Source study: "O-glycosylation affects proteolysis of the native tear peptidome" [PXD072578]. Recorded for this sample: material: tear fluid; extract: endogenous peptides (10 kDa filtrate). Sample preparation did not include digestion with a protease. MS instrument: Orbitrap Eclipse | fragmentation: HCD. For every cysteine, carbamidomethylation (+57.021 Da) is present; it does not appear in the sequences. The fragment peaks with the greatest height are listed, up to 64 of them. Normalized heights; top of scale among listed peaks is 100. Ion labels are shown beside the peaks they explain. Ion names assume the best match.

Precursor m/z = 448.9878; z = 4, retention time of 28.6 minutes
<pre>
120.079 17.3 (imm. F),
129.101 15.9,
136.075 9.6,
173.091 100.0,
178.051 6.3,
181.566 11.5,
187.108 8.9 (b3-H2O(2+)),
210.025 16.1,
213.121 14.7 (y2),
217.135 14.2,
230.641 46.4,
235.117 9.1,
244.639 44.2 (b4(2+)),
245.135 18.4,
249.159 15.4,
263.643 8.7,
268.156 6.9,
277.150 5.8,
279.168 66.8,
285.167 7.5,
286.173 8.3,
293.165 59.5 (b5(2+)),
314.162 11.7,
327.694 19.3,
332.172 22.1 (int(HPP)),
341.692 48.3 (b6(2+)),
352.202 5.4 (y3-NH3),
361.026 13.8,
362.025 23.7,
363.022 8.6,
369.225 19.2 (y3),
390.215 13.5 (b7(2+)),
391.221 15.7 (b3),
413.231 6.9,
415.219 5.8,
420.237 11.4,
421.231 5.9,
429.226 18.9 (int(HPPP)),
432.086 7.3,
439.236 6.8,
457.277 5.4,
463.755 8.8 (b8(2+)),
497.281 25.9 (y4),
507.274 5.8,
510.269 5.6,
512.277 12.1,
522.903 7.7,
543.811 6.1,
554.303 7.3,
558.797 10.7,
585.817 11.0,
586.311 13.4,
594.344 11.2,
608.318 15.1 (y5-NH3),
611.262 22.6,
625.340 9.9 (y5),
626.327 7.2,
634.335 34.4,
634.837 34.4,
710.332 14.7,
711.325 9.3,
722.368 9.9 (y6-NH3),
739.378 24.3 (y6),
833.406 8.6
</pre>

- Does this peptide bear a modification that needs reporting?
  No, none to report.

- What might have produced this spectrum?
  RHPPPPPFQNQQRPP
ID confidence: very strong, 99%

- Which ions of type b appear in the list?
  b3, b4, b5, b6, b7 and b8.

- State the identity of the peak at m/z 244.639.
  The ion observed at m/z 244.639 is b4(2+). It represents the first 4 residues (RHPP), charge 2+.

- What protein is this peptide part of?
  Proline-rich protein 4 (PRR4, Q16378), residues 81 to 95.